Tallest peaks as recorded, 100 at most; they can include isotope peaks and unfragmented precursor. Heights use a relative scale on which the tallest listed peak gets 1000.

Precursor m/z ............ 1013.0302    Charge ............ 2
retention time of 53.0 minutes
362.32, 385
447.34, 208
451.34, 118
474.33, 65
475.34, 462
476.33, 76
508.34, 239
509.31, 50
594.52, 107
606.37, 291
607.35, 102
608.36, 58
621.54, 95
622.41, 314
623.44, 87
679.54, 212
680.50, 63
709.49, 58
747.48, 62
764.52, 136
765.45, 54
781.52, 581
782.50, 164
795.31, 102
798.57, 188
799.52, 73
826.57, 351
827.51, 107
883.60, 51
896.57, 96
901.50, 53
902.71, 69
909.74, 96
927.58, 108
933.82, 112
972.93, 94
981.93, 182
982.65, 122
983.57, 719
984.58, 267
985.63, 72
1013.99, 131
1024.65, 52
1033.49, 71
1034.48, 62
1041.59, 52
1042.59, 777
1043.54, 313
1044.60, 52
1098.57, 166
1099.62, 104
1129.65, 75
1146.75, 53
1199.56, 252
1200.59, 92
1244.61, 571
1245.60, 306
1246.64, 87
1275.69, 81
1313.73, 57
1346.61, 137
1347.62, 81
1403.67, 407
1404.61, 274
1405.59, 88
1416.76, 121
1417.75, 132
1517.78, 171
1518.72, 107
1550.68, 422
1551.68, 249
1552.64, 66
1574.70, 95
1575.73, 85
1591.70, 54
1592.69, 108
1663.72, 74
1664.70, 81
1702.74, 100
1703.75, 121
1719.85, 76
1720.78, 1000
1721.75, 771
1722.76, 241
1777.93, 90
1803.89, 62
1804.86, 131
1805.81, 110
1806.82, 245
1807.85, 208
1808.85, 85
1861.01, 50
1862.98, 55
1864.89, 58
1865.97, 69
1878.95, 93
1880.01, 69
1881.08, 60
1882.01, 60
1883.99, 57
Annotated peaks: 451.34 y1; 508.34 y2; 621.54 y3; 781.52 y4; 896.57 y5; 983.57 y6; 1098.57 y7; 1199.56 y8; 1346.61 y9; 1403.67 y10; 1550.68 y11; 1663.72 y12; 362.32 b1; 475.34 b2; 622.41 b3; 679.54 b4; 826.57 b5; 927.58 b6; 1042.59 b7; 1129.65 b8; 1244.61 b9; 1517.78 b11; 1574.70 b12; 764.52 y4-NH3; 1024.65 b7-H2O; 447.34 a2; 594.52 a3; 798.57 a5; 476.33 b2 isotope; 509.31 y2 isotope; 623.44 b3 isotope; 680.50 b4 isotope; 765.45 y4-NH3 isotope; 782.50 y4 isotope; 827.51 b5 isotope; 984.58 y6 isotope; 1043.54 b7 isotope; 1099.62 y7 isotope; 1200.59 y8 isotope; 1245.60 b9 isotope; 1347.62 y9 isotope; 1518.72 b11 isotope; 1551.68 y11 isotope; 1575.73 b12 isotope; 1664.70 y12 isotope
Best hit: [iTRAQ8plex]-GIFGFTDSDC[Carbamidomethyl]IGK[iTRAQ8plex]
Chance of being right: 0.99
Mods: an iTRAQ 8-plex tag on the N-terminus, carbamidomethylation on C10 and an iTRAQ 8-plex tag on K13 | Elemental formula: C76[13C]14H141N21[15N]2O27S | Monoisotopic mass: 2024.0498 Da | Error: -2.0 ppm | Bonds covered: 12 of 12 | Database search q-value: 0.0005 | From protein: Tryptophan--tRNA ligase, cytoplasmic (Wars1, Q6P7B0) | Position in protein: 269-281 | Observed mass: 2024.046 Da | Order not fixed by the main ion series: none

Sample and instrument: Species: Rattus rattus. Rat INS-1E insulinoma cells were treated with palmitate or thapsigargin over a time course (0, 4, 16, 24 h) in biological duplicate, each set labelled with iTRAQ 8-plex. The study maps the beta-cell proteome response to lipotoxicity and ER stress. Recorded for this sample: material: INS-1E insulinoma cells; strain: INS-1E. Protease: trypsin. Tandem mass spectra were obtained on LTQ Orbitrap Velos by means of CID fragmentation. Low-resolution MS/MS; allow 0.5 m/z on fragment masses.